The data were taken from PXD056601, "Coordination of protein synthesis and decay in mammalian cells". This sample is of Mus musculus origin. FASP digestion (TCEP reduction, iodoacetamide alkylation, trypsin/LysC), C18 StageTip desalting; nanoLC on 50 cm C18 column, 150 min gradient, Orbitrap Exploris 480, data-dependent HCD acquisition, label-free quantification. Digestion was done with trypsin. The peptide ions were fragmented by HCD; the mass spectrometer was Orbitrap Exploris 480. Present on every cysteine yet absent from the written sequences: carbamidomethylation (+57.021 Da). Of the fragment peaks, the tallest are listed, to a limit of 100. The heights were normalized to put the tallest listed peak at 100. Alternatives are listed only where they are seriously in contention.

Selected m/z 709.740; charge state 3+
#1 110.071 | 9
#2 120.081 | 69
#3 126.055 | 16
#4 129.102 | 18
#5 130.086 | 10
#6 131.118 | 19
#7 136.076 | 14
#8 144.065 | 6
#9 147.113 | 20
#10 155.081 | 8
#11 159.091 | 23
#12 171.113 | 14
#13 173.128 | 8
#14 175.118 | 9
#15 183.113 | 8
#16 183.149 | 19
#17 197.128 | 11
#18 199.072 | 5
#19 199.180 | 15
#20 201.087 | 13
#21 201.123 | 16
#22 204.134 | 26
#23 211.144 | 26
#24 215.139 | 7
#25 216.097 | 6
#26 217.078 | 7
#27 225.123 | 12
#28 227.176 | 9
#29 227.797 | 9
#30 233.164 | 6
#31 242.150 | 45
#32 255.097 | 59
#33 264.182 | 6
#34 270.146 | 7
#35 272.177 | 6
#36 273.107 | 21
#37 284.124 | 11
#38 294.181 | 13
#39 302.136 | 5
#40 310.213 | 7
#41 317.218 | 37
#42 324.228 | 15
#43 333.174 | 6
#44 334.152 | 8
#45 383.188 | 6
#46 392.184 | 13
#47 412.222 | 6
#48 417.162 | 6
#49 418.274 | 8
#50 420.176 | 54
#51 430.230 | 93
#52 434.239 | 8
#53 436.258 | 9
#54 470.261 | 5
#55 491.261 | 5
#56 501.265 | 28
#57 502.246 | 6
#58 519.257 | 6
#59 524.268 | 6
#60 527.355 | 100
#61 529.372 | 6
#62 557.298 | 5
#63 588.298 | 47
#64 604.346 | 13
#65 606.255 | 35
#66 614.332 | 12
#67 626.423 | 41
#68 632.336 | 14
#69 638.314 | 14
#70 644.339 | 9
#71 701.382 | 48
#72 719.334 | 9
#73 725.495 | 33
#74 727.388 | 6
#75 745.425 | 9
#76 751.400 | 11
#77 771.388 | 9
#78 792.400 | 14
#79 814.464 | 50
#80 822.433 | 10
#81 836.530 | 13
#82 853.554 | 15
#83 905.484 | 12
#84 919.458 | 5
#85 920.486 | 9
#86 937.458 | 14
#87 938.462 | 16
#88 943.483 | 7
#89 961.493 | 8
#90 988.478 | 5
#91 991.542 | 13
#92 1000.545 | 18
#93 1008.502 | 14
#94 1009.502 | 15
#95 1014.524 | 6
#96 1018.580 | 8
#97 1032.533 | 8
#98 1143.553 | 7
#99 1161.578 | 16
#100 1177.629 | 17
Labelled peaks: y1 = 147.113 | y2 = 204.134 | y3 = 317.218 | y5 = 527.355 | y5(2+) = 264.182 | y6 = 626.423 | y7 = 725.495 | y8 = 853.554 | b2 = 171.113 | b3 = 242.150 | b6 = 519.257 | b7 = 632.336 | b8 = 745.425 | b10 = 961.493 | b11 = 1032.533 | b12 = 1161.578 | y1-H2O = 129.102 | y1-NH3 = 130.086 | y8-NH3 = 836.530 | b7-H2O = 614.332 | b10-H2O = 943.483 | b11-H2O = 1014.524 | a6 = 491.261 | a7 = 604.346 | int VPI = 310.213 | int PII = 324.228 | int SEAE = 417.162 | int ELQV = 470.261 | immonium Y = 136.076
Best candidate: LGAGYGLLSEAELQVVPIIGK
How sure: confident, 99%
Alternatives: none close
Molecular formula: C98H163N23O29 | Monoisotopic mass: 2126.1987 Da | Intensity explained: 32% | Bond coverage: 15 of 20 | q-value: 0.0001 | Protein match: Cdc42-interacting protein 4 (Trip10, Q8CJ53) | Order not shown by the fragments: L1-G2, G4-G6, S9-E10, P17-I18